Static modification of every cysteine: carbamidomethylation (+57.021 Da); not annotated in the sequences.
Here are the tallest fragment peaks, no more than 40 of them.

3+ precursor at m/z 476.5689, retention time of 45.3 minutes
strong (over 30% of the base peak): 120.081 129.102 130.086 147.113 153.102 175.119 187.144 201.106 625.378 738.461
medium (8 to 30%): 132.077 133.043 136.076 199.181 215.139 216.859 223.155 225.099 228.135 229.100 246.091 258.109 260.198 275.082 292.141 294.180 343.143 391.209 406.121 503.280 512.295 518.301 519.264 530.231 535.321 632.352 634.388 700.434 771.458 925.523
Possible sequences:
  PMNCPGHVQIFK, probability 99%
Error: -0.1 ppm; Share of listed intensity explained: 48%; Bond coverage: 8 of 11; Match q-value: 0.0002; Observed mass: 1426.685 Da
What each peak is:
y1 147.113
y2 294.180
y4 535.321
y5 634.388
y6 771.458
y8 925.523
b2 229.100
b3 343.143
y1-H2O 129.102
y1-NH3 130.086
y4-NH3 518.301
a2 201.106
int(PGH) 292.141
int(PGHV) 391.209
int(MNC) 406.121
int(PGHVQ) 519.264
int(PGHVQI) 632.352
immonium F 120.081
immonium C(cam) 133.043

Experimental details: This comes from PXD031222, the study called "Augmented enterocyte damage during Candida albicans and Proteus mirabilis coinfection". Species in the dataset: Candida albicans and Proteus mirabilis HI4320. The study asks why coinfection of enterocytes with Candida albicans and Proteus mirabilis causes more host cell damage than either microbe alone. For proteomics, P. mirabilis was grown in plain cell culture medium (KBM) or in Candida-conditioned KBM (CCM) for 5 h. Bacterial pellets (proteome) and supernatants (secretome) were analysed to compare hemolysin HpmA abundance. Sample conditions: strain: HI4320; medium: KBM cell culture medium; treatment: none (unconditioned medium); time: 5 h. Protease: trypsin. Data acquired on Q Exactive HF.